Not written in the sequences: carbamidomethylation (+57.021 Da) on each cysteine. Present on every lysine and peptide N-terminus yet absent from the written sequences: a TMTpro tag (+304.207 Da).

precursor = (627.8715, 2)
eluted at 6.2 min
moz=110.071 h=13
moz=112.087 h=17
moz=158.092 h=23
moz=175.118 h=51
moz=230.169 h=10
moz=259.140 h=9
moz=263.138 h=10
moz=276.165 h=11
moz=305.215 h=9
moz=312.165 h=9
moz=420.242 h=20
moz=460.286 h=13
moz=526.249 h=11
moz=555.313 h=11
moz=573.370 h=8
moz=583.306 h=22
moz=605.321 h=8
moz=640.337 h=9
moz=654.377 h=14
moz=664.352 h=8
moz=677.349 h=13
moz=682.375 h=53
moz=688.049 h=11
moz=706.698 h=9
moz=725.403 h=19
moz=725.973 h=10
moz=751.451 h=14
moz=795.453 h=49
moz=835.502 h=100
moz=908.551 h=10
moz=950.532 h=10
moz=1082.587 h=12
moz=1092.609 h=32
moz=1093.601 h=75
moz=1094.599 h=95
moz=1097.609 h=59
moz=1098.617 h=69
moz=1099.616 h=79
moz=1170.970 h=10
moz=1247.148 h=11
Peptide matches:
1. DYVILATR | almost certain
PTMs: only the fixed ones
Molecular formula: C51[13C]7H96N12[15N]2O16
Monoisotopic mass: 1253.7304 Da
Error: -1.6 ppm
Share of listed intensity explained: 42%
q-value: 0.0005
Source protein: Protein odr-4 homolog (ODR4, Q5SWX8)
Residues: 39-46
Organism: Homo sapiens
Precursor neutral mass: 1253.728 Da
Order taken from the database: none
Peak assignments:
* 175.118 = y1
* 276.165 = y2
* 460.286 = y4
* 573.370 = y5
* 835.502 = y7
* 420.242 = b1
* 583.306 = b2
* 682.375 = b3
* 795.453 = b4
* 908.551 = b5
* 158.092 = y1-NH3
* 259.140 = y2-NH3
* 664.352 = b3-H2O
* 555.313 = a2
* 654.377 = a3
* 112.087 = R-NH3 immonium
* 305.215 = intact tag

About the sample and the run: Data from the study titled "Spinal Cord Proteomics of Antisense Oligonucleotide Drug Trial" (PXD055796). Sample from Homo sapiens. Post-mortem spinal cord tissue from C9orf72 ALS patients treated with the antisense oligonucleotide BIIB078, untreated C9orf72 ALS cases and controls was profiled by global proteomics to assess target engagement and proteome changes. Samples were TMT-multiplexed in two batches, each fractionated offline by high-pH reversed-phase chromatography. Sample details: run type: fraction series; material: spinal cord tissue; extract: high-pH reversed-phase peptide fraction; fraction: 86. Protease for the digest: trypsin. Instrument used: Orbitrap Astral. Fragmentation used: HCD.